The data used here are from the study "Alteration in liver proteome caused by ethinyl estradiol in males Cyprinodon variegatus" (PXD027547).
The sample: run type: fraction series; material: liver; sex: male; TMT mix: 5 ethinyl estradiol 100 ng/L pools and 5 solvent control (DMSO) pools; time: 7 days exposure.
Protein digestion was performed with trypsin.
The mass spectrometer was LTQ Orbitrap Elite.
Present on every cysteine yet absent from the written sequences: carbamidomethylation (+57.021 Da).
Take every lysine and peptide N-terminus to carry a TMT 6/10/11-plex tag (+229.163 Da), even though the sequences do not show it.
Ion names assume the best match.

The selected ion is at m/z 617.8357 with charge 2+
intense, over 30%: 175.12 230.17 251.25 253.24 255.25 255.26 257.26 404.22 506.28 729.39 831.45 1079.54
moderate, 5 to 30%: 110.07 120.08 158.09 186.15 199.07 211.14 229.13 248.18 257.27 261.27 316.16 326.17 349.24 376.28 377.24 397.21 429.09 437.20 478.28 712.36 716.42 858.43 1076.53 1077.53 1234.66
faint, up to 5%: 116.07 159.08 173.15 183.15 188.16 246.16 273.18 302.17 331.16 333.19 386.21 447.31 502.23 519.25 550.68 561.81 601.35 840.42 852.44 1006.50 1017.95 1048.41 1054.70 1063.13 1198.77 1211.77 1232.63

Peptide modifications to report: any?
The answer is no.

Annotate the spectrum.
y1 +R (175.12); y2 +A (246.16); y3 +S (333.19); y4 +A (404.22); y5 +D (519.25); y7 +PL (729.39); y8 +E (858.43); b1 +F (377.24); b2 +E (506.28); b4 +PL (716.42); b5 +D (831.45); y1-17 (158.09); y2-17 (229.13); y3-17 (316.16); y4-18 (386.21); y5-17 (502.23); y7-17 (712.36); y8-18 (840.42); a1 (349.24); a2 (478.28); precursor (1234.66); int. PLD (326.17); int. PLDA (397.21); imm. F (120.08); whole tag (230.17)

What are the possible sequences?
1. FEPLDASAR	very strong, 99%

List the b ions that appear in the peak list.
b1, b2, b4 and b5.

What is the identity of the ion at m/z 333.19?
That peak, m/z 333.19, is y3: the last 3 residues (SAR), charge 1+.